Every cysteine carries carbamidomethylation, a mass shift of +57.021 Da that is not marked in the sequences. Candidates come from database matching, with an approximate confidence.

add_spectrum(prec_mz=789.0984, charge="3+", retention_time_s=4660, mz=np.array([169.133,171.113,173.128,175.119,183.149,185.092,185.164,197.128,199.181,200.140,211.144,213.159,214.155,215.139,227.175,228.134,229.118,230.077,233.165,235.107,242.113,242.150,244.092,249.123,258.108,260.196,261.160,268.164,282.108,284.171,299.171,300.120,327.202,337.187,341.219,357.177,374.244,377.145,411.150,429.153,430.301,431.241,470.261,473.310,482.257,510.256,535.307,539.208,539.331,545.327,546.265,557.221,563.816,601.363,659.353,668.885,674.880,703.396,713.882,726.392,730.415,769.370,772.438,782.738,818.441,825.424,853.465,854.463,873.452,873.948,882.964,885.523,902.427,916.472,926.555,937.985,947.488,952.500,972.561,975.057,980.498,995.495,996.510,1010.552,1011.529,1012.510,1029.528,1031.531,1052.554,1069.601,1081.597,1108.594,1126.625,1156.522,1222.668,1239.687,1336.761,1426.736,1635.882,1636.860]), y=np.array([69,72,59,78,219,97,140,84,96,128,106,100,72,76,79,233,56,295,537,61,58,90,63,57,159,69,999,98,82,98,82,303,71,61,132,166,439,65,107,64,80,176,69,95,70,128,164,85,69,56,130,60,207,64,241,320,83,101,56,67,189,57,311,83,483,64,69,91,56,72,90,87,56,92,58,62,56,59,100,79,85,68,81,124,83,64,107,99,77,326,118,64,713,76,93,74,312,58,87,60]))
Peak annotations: 284.171: y2; 431.241: y3; 546.265: y4; 659.353: y5; 772.438: y6; 885.523: y7; 972.561: y8; 1069.601: y9; 535.307: y9++; 1126.625: y10; 563.816: y10++; 1239.687: y11; 1336.761: y12; 668.885: y12++; 726.392: y13++; 1635.882: y15; 818.441: y15++; 882.964: y16++; 996.510: y18++; 261.160: b2; 374.244: b3; 473.310: b4; 601.363: b5; 730.415: b6; 1029.528: b9; 1222.668: y11-NH3; 873.948: y16-H2O++; 937.985: y17-H2O++; 1011.529: b9-H2O; 1012.510: b9-NH3; 233.165: a2; 171.113: int IG; 183.149: int PI-CO; 185.092: int PS; 185.164: int IV-CO; 199.181: int LI-CO; 200.140: int VQ-CO; 211.144: int PI; 213.159: int IV; 227.175: int LI; 228.134: int VQ; 229.118: int LD; 242.113: int GPS; 258.108: int QE; 268.164: int PIG; 282.108: int PSD-H2O; 300.120: int PSD; 341.219: int IVQ; 357.177: int VQE; 470.261: int IVQE; 510.256: int PSDPI
Top hit: FLIVQEPSDPIGPSIILDFHK (confidence 99%)
Chemical formula: C112H173N25O31 | Monoisotopic mass: 2364.2729 Da | Matched intensity: 71% | Backbone bonds with an ion: 17 of 20 | Order taken from the database: F1-L2, P7-S8, H20-K21

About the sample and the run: Species sampled: Psylliodes chrysocephalus. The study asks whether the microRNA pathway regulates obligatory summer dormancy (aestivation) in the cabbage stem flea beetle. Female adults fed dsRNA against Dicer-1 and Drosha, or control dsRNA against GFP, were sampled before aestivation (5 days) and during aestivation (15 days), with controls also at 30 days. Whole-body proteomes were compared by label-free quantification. Experimental condition: material: whole body, adult females (pool of 4). The protein sample was treated with trypsin for digestion. Fragment spectra were generated by HCD and measured on Q Exactive.